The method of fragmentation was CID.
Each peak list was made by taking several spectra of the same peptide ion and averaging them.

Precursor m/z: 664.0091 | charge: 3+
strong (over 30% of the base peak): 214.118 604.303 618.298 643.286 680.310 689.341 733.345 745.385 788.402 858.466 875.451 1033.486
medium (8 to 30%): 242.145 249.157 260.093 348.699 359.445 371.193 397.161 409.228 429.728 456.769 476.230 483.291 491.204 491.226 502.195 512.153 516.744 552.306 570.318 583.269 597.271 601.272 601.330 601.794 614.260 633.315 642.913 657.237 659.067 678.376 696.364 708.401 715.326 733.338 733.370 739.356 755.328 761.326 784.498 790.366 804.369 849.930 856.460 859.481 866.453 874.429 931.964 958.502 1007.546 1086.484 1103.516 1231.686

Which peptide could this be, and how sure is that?
NVYNLEGIEAVVAAAEAEK
Confidence: firm

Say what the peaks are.
476.23 -> y4, 618.30 -> y6, 689.34 -> y7, 788.40 -> y8, 958.50 -> y10, 214.12 -> b2, 491.23 -> b4, 604.30 -> b5, 733.35 -> b6, 790.37 -> b7, 1103.52 -> b10, 601.27 -> y6-NH3, 715.33 -> b6-H2O, 1086.48 -> b10-NH3, 242.15 -> int. VAA, 371.19 -> int. GIEA